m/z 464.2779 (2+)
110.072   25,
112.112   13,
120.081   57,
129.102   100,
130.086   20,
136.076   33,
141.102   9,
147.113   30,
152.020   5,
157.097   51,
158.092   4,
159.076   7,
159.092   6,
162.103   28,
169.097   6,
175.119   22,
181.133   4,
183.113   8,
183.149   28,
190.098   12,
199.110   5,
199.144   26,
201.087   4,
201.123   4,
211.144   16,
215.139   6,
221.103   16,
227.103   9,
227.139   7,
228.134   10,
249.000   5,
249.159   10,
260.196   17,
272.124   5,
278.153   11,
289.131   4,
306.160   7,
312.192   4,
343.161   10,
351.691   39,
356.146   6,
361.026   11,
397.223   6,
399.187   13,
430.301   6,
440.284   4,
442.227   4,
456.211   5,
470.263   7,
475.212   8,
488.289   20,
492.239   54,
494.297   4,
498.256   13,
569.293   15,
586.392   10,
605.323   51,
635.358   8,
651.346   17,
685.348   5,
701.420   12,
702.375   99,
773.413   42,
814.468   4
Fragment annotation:
147.11 y1
260.20 y2
430.30 y4
586.39 y6
701.42 y7
227.14 b2
399.19 b4
498.26 b5
569.29 b6
129.10 y1-H2O
130.09 y1-NH3
112.11 a1
199.14 a2
470.26 a5
Proposed peptide: [+26.0157]-LSDGVAVLK
Estimated probability: 0.85
Lower-ranked matches: n/a
Modifications: an acetaldehyde adduct on the N-terminus | Calculated mass: 926.5437 Da | Protein: 60 kDa heat shock protein, mitochondrial (HSPD1, P10809) | Position in protein: 397-405 | Taxon: Homo sapiens | Measured neutral mass: 926.541 Da | Residues whose order the peaks leave open: L1-S2

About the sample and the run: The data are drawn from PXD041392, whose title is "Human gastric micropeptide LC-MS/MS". Sample origin: Homo sapiens. Proteolytic enzyme: trypsin. Tandem mass spectra were obtained on Orbitrap Fusion Lumos by means of HCD fragmentation.